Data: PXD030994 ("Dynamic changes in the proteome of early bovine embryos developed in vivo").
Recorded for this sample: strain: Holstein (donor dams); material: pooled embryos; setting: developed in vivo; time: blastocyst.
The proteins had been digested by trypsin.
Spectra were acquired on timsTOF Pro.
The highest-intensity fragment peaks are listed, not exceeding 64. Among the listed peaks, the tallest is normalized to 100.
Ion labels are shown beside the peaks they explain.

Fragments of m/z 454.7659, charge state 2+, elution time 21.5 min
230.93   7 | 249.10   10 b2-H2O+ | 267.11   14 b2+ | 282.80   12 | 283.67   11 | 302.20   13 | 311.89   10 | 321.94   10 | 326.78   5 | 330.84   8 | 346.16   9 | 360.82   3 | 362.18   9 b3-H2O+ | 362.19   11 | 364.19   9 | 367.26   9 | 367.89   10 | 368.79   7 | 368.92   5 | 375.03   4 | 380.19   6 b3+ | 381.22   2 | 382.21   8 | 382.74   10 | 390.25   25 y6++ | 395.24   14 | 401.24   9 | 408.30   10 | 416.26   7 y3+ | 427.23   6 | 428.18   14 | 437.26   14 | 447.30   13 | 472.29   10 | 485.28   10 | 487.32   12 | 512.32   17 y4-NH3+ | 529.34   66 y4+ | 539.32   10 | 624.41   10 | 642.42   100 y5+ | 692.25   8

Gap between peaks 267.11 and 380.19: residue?
It works out to 113.08, which fits leucine or isoleucine (L/I) (residue mass 113.08).

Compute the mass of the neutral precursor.
907.517 Da, calculated as (m/z − 1.00728) × 2.

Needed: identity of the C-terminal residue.
R, arginine.

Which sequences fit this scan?
EHLIQLR (confidence 99%)

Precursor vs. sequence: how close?
The theoretical m/z is 454.7693, which gives an error of -7.4 ppm.

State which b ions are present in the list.
b2 and b3.

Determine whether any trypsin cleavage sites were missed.
No.